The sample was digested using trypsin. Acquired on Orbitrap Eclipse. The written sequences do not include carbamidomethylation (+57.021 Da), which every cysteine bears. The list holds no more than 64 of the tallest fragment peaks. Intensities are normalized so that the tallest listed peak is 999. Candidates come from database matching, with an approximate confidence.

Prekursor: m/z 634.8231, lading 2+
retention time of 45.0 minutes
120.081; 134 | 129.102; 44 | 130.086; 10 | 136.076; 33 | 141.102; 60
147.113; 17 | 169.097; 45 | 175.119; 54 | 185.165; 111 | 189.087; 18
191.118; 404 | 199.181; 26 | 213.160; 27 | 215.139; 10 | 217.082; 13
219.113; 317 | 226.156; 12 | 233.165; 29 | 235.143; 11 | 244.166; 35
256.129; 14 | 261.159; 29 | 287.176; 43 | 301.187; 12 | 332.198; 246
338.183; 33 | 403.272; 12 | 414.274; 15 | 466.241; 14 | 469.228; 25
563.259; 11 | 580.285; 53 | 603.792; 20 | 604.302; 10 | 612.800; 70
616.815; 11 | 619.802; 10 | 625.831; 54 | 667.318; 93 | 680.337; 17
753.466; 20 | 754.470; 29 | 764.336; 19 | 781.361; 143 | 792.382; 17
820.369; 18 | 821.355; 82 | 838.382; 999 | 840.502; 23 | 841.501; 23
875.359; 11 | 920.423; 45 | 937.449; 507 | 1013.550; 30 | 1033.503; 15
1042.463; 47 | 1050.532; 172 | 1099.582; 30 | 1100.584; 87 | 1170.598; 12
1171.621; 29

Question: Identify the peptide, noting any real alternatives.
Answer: AFLVGNSNQYR
Match probability: 99%

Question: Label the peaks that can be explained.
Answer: 120.08 [F immonium] | 136.08 [Y immonium] | 175.12 [y1] | 185.17 [int. LV-CO] | 191.12 [a2] | 213.16 [int. LV] | 219.11 [b2] | 233.17 [int. FL-CO] | 261.16 [int. FL] | 332.20 [b3] | 338.18 [y2] | 466.24 [y3] | 469.23 [y8²⁺] | 563.26 [y4-NH3] | 580.29 [y4] | 667.32 [y5] | 764.34 [y6-NH3] | 781.36 [y6] | 820.37 [y7-H2O] | 821.36 [y7-NH3] | 838.38 [y7] | 920.42 [y8-NH3] | 937.45 [y8] | 1033.50 [y9-NH3] | 1050.53 [y9]

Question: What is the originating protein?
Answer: Probable alanine--tRNA ligase, chloroplastic (KIW84_050017, A0A9D5A8U8, Pisum sativum), residues 849 to 859.

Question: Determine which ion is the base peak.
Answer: The annotation at m/z 838.382 is y7, which stands for the last 7 residues (GNSNQYR), charge 1+.